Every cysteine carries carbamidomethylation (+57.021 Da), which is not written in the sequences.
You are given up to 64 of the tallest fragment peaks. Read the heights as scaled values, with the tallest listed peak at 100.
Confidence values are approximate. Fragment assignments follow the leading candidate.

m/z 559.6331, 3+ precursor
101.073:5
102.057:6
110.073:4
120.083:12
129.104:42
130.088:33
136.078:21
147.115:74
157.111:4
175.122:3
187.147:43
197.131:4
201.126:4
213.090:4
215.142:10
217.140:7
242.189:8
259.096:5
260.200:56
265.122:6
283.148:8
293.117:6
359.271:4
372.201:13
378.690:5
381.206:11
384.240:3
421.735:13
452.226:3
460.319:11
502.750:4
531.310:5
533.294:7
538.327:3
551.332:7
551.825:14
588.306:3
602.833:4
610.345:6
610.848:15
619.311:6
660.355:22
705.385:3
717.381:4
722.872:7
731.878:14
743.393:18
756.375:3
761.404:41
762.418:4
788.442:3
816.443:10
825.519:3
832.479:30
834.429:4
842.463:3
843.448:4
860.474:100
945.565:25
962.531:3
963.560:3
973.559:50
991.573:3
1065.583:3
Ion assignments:
147.115	y1 +K
260.200	y2 +L
705.385	y6
834.429	y7 +E
962.531	y8 +K
602.833	y10^2 +IE
731.878	y12^2 +EE
215.142	b2 +TI
129.104	y1-H2O
130.088	y1-NH3
242.189	y2-H2O
722.872	y12-H2O^2
197.131	b2-H2O
187.147	a2
101.073	Q immonium
102.057	E immonium
Hits:
#1 TIEEIEKETESQLK (confidence 99%)
PTMs: none; Explained intensity: 37%; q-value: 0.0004; Protein: Uncharacterized protein (RAK27_18575, A0AAW9K4E5); Precursor neutral mass: 1675.877 Da
Another precursor seems to contribute: RNIFETVIK, charge 2, m/z 560.34; its peaks: y3 359.271, b3 384.240, y4 460.319, b4 531.310, b5 660.355, b6 761.404, b7 860.474, y8 963.560, b8 973.559

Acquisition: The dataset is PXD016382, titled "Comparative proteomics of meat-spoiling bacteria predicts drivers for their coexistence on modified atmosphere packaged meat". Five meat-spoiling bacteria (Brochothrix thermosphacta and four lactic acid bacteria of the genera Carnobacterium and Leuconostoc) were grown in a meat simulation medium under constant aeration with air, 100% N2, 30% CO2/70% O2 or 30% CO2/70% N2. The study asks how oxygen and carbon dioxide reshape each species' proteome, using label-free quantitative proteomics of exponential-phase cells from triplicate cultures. Conditions of this sample: material: bacterial cells; medium: meat simulation medium; time: exponential growth phase. Proteins were cut into peptides with trypsin. The measurements used Q Exactive HF-X as the mass spectrometer and HCD for fragmentation.